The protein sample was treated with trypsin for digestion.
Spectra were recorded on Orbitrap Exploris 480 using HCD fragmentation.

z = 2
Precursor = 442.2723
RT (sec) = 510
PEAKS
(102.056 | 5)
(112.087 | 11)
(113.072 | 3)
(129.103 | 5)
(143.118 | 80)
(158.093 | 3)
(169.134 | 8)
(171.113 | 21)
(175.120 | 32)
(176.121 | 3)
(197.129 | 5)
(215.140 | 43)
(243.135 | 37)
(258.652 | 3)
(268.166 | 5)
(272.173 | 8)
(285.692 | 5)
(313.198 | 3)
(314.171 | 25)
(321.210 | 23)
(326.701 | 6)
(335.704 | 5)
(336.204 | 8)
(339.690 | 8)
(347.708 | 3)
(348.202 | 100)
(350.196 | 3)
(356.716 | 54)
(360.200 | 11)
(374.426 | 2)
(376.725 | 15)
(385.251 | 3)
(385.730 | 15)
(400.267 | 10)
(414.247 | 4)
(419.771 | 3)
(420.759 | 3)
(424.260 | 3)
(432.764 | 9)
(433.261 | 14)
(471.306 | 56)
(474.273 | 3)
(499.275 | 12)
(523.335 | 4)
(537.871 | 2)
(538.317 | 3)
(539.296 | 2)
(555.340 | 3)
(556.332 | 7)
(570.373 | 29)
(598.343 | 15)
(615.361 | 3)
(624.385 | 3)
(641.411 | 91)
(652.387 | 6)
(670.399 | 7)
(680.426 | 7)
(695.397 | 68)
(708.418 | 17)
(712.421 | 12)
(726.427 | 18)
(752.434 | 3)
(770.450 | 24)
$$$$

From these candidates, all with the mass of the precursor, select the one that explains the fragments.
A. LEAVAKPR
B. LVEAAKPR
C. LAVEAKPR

(A)

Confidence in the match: secure, 99%
Fragment annotation: {"102.06": "immonium E", "112.09": "immonium R-17", "143.12": "int(AV-28)", "158.09": "y1-17", "171.11": "int(AV)", "175.12": "y1", "176.12": "y1 M+1", "215.14": "a2", "243.14": "b2", "272.17": "y2", "285.69": "y5^2", "314.17": "b3", "321.21": "y6^2", "376.73": "y7-18^2", "385.73": "y7^2", "400.27": "y3", "433.26": "precursor-18^2", "471.31": "y4", "570.37": "y5", "624.39": "y6-17", "641.41": "y6", "752.43": "y7-18", "770.45": "y7"}